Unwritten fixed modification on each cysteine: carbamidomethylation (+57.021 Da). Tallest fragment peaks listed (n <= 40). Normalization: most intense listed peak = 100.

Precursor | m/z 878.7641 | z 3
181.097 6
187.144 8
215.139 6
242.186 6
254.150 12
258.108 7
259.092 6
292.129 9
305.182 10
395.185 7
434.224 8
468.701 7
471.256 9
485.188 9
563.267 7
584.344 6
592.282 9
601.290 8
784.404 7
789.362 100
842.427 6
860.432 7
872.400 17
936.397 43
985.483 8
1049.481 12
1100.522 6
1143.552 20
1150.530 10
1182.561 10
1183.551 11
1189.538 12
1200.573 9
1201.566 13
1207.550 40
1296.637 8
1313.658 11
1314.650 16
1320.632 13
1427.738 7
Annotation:
305.182 y3
434.224 y4
563.267 y5
789.362 y7
395.185 y7^2+
936.397 y8
468.701 y8^2+
1049.481 y9
1150.530 y10
1207.550 y11
1320.632 y12
242.186 b2
471.256 b4
584.344 b5
842.427 b7
1201.566 b10
1314.650 b11
1427.738 b12
872.400 y8-CH4SO
985.483 y9-CH4SO
1143.552 y11-CH4SO
1189.538 y11-H2O
1183.551 b10-H2O
592.282 b10-H2O^2+
1296.637 b11-H2O
187.144 int. TL-CO
215.139 int. TL
259.092 int. EE
485.188 int. PEEE
Matches: {"LKNDIEEQ(deam)ETLLGTIM(ox)PEEESAK": "90%"}
Chemical formula: C111H184N26O45S
Calculated mass: 2633.2630 Da
Mass error: +2.8 ppm
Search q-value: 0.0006
Protein: DNA repair protein RAD50 (RAD50, Q92878)
Species: Homo sapiens
Residues the ladder does not order: L1-K2, N3-D4, Q8-T10, P17-E18, S21-K23

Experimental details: The biological source of the sample is Homo sapiens. Digestion enzyme: trypsin. Spectra were acquired on Orbitrap Exploris 480. These are deconvoluted peaks, so an ion of higher charge, the precursor included, can appear at its 1+ m/z.